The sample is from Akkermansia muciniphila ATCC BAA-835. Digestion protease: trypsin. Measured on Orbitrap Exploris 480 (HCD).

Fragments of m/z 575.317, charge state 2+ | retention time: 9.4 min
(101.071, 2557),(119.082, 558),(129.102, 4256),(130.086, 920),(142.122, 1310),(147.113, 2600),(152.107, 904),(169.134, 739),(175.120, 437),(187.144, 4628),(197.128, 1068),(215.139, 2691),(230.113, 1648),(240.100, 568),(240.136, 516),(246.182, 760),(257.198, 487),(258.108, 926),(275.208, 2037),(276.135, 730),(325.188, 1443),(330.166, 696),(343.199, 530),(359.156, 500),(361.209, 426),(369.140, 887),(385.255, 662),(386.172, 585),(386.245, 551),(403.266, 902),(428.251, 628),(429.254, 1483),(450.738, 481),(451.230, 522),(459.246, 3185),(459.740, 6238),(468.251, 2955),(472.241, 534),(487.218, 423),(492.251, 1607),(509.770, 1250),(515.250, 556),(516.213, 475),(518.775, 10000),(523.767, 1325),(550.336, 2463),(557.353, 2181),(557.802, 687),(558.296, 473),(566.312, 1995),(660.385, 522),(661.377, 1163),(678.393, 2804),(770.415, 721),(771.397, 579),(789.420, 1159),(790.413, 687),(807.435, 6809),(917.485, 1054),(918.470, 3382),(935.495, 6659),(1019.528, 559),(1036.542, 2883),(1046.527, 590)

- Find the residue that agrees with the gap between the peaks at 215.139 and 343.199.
  The step is 128.060; glutamine (Q) has residue mass 128.059 and matches it.

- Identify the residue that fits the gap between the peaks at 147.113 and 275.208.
  Subtraction gives 128.095, which matches the residue mass of lysine (K) (128.095).

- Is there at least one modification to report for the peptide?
  No.

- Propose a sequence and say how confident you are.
  LTQEQFQKK
Posterior probability: 0.99

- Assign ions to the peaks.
  518.775 (y8^2), 807.435 (y6), 935.495 (y7), 459.740 (y7-NH3^2), 187.144 (a2), 129.102 (y1-H2O), 918.470 (y7-NH3), 459.246 (y7-H2O^2), 468.251 (y7^2), 1036.542 (y8), 678.393 (y5), 215.139 (b2), 147.113 (y1), 101.071 (immonium Q), 550.336 (y4), 275.208 (y2), 566.312 (p-H2O^2), 230.113 (internal-TQ), 325.188 (b3-H2O), 509.770 (y8-H2O^2), 789.420 (y6-H2O), 197.128 (b2-H2O), 917.485 (y7-H2O), 258.108 (internal-QE), 130.086 (y1-NH3), 403.266 (y3), 276.135 (internal-QF), 790.413 (y6-NH3), 385.255 (y3-H2O), 240.100 (internal-QE-H2O), 472.241 (b4), 343.199 (b3), 359.156 (internal-TQE), 257.198 (y2-H2O), 487.218 (internal-TQEQ)

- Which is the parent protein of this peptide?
  PpiC-type peptidyl-prolyl cis-trans isomerase (Amuc_0167, B2ULW7), residues 160 to 168.

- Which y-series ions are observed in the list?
  y1, y2, y3, y4, y5, y6, y7 and y8.

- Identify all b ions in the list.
  b2, b3 and b4.